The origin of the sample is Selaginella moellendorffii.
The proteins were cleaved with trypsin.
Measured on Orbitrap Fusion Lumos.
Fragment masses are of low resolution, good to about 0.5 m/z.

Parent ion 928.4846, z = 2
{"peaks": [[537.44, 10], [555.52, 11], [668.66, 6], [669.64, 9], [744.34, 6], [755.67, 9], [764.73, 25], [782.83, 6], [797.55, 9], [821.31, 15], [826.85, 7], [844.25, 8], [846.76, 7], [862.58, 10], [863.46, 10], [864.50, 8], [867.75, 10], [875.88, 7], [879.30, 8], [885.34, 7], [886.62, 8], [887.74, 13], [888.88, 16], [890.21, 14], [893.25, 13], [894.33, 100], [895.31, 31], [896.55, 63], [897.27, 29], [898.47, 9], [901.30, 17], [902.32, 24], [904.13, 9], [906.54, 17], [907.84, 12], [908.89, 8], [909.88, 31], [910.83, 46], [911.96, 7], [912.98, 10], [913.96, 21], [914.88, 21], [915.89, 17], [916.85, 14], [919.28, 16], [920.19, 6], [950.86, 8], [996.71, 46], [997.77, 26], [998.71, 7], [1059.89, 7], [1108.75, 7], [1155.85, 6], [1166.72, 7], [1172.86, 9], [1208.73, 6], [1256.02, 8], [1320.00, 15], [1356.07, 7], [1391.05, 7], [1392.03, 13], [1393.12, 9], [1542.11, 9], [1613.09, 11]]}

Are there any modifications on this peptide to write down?
Yes. Modification(s): oxidation on M6.

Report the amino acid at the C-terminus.
Lysine, K.

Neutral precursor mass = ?
The value is 1854.955 Da, the product of (m/z − 1.00728) and 2.

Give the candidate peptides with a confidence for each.
SQIHAM[Oxidation]LQSTLESVAPK (99%)

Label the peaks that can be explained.
* 537.44 = b5
* 764.73 = y14++
* 797.55 = b7
* 821.31 = y15++
* 1172.86 = y11
* 1208.73 = b11-H2O

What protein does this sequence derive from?
indole-3-pyruvate monooxygenase (SELMODRAFT_113792, D8SD00), residues 63 to 79 (shared; other genes: 2).

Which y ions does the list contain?
y11, y14 and y15.